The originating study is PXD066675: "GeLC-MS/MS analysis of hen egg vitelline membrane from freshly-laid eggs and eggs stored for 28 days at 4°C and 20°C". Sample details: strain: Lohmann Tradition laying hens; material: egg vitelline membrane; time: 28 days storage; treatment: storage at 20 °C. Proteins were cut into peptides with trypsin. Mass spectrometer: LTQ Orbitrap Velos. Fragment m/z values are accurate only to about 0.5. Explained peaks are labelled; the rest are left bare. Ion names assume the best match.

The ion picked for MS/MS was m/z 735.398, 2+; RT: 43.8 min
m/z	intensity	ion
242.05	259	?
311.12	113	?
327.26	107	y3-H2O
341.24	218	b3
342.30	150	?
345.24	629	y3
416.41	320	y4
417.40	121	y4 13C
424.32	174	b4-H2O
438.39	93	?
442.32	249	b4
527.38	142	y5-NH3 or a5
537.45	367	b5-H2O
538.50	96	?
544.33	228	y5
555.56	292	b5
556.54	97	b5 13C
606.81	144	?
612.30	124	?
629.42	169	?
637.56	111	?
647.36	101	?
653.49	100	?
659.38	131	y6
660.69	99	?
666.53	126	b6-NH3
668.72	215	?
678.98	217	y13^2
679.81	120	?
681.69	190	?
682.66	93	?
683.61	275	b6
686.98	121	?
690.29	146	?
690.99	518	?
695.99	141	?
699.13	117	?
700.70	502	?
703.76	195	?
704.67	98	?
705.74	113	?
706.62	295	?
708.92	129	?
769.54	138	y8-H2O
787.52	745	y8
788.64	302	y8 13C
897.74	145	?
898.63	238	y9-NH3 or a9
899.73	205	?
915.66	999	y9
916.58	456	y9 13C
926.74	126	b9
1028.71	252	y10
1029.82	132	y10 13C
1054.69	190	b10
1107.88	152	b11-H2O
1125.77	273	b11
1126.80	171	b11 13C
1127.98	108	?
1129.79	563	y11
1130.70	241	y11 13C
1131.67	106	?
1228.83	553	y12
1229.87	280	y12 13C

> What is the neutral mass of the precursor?
1468.781 Da; that is (m/z − 1.00728) times 2.

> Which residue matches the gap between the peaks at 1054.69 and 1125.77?
Gap of 71.08 observed, consistent with residue mass 71.04 for alanine (A).

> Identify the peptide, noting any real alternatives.
IQVTIQAGDQAPTK (very high)

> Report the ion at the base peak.
Ion y9 is the peak at m/z 915.66: the last 9 residues (QAGDQAPTK), charge 1+.

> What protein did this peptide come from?
Vitellogenin-1 (VTG1, P87498), residues 1041 to 1054.